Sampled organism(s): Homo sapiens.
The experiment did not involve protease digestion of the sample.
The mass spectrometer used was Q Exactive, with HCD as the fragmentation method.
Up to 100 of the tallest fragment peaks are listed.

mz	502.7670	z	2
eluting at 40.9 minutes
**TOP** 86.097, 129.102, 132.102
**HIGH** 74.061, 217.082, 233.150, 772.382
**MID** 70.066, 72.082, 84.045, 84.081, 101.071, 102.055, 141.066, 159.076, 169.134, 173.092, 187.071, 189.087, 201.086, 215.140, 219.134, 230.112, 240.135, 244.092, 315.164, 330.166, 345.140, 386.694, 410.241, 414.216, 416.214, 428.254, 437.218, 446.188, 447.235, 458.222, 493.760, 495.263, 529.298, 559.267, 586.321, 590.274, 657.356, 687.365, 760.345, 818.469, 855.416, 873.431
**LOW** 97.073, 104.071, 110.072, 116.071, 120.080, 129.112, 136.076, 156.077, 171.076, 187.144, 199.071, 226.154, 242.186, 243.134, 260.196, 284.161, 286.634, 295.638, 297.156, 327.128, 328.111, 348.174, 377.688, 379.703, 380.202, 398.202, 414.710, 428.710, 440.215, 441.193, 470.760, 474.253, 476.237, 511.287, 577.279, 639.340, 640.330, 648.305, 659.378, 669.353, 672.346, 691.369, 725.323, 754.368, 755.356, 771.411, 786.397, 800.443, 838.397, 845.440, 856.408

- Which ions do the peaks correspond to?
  {"132.102": "y1 +L", "233.150": "y2 +T", "348.174": "y3 +D", "476.237": "y4 +Q", "577.279": "y5 +T", "818.469": "y7 +KI", "474.253": "y8++ +E", "187.071": "b2 +GE", "315.164": "b3 +K", "428.254": "b4 +I", "529.298": "b5 +T", "657.356": "b6 +Q", "772.382": "b7 +D", "386.694": "b7++", "873.431": "b8 +T", "437.218": "b8++", "215.140": "y2-H2O", "330.166": "y3-H2O", "458.222": "y4-H2O", "559.267": "y5-H2O", "672.346": "y6-H2O", "800.443": "y7-H2O", "297.156": "b3-H2O", "410.241": "b4-H2O", "511.287": "b5-H2O", "639.340": "b6-H2O", "640.330": "b6-NH3", "754.368": "b7-H2O", "755.356": "b7-NH3", "377.688": "b7-H2O++", "855.416": "b8-H2O", "856.408": "b8-NH3", "428.710": "b8-NH3++", "159.076": "a2", "845.440": "a8", "493.760": "prec-H2O++", "189.087": "int DT-CO", "199.071": "int DT-H2O", "217.082": "int DT", "230.112": "int TQ", "242.186": "int KI", "244.092": "int QD", "327.128": "int TQD-H2O", "345.140": "int TQD", "446.188": "int TQDT", "74.061": "imm T", "84.045": "imm E-H2O", "84.081": "imm K-NH3", "86.097": "imm L/I", "101.071": "imm Q", "102.055": "imm E"}

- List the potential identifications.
  GEKITQDTL
Confidence: 0.99